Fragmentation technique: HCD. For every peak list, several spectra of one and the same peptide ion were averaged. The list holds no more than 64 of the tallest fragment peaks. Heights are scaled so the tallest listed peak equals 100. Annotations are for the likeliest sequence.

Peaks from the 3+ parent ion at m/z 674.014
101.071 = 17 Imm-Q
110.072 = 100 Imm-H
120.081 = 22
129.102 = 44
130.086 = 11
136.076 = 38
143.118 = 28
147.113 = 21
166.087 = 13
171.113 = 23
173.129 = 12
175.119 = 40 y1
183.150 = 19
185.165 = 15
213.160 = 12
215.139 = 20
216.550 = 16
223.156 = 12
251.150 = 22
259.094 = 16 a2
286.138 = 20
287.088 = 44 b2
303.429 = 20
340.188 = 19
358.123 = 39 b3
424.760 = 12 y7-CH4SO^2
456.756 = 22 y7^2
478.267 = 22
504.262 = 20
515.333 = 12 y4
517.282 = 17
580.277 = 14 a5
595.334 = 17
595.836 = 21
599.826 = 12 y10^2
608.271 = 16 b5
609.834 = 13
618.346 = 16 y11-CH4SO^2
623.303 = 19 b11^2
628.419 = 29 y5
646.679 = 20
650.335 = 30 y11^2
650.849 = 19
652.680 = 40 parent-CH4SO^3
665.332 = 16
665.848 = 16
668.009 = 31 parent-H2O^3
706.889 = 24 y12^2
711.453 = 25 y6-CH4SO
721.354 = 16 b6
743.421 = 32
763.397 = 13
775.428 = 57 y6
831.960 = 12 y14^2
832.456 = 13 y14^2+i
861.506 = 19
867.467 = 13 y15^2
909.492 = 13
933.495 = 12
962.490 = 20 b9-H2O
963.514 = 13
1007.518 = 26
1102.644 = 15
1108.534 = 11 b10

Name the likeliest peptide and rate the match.
[Acetyl]-DEALHLTGTQHM[Oxidation]LNLLR
ID confidence: 0.99

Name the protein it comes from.
Ribonucleoside-diphosphate reductase 1 subunit beta (nrdB, P69924), residues 238 to 254.